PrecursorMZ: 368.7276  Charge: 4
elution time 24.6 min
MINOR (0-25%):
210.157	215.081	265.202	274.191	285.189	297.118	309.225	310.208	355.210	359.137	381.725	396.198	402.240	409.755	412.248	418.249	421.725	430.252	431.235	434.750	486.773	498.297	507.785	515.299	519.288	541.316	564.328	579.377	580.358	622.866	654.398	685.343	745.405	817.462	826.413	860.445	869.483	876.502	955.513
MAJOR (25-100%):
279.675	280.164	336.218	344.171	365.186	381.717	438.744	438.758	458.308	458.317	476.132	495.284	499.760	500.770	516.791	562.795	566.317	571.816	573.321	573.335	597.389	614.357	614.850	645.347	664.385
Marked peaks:
| m/z | ion |
|---|---|
| 458.31 | y4 |
| 336.22 | y6^2+ |
| 409.76 | y7^2+ |
| 495.28 | y9^2+ |
| 573.34 | y11^2+ |
| 622.87 | y12^2+ |
| 654.40 | b7 |
| 564.33 | b11^2+ |
| 597.39 | y5-17 |
| 486.77 | y9-17^2+ |
| 614.36 | y12-17^2+ |
| 210.16 | b2-18 |
| 309.23 | b3-18 |
| 310.21 | b3-17 |
Putative IDs:
* VKVGVNGFGRIGRL - very strong
PTMs: none
Elemental formula: C66H114N22O16
Calculated monoisotopic mass: 1470.8783 Da
Order taken from the database: V1-K2, G4-V5, N6-G7, G9-R10, G12-L14

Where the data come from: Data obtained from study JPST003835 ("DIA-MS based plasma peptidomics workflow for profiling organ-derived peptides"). The analysed material came from Mus musculus. Recorded for this sample: material: muscle; extract: endogenous peptide extract. No protease digestion was performed before the peptides were measured. Tandem mass spectra were obtained on timsTOF HT.